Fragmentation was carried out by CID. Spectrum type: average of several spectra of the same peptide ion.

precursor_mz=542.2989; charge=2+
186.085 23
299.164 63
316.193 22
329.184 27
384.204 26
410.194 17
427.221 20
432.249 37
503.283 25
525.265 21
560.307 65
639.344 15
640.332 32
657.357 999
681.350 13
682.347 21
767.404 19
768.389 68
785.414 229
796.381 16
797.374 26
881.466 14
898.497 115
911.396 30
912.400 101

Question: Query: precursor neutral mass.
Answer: Taking the proton mass 1.00728 off the m/z and then multiplying by 2 gives 1082.583 Da.

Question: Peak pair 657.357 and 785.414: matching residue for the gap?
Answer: The gap comes to 128.057. The residue that fits is glutamine (Q), residue mass 128.059.

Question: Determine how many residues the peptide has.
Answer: The peptide has 11 residues.

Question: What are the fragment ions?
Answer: y4 (432.25) | y5 (503.28) | y6 (560.31) | y7 (657.36) | y7++ (329.18) | y8 (785.41) | y9 (898.50) | b2 (186.09) | b3 (299.16) | b4 (427.22) | y7-H2O (639.34) | y7-NH3 (640.33) | y8-H2O (767.40) | y8-NH3 (768.39) | y8-H2O++ (384.20) | y9-NH3 (881.47) | b4-NH3 (410.19)

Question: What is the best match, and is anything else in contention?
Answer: GQIQPGASAVR (high, 99%)

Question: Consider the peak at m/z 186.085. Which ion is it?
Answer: Assignment for m/z 186.085: b2, i.e. the first 2 residues (GQ), charge 1+.

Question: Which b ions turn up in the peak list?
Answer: b2, b3 and b4.

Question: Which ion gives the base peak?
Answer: m/z 657.357: y7, the last 7 residues (PGASAVR), charge 1+.